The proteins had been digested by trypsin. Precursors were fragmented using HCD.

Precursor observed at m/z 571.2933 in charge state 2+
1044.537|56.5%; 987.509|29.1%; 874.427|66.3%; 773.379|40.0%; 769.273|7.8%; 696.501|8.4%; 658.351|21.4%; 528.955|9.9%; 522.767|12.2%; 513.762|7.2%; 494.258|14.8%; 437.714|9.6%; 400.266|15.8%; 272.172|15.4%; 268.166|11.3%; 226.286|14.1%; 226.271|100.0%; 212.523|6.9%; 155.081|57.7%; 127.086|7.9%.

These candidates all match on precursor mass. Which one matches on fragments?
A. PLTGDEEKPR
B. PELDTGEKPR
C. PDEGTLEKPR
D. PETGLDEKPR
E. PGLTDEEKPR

E.

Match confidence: 99%
Annotation:
* 127.086 = a2
* 155.081 = b2
* 268.166 = b3
* 272.172 = y2
* 400.266 = y3
* 437.714 = y7^2+
* 494.258 = y8^2+
* 513.762 = y9-H2O^2+
* 522.767 = y9^2+
* 658.351 = y5
* 773.379 = y6
* 874.427 = y7
* 987.509 = y8
* 1044.537 = y9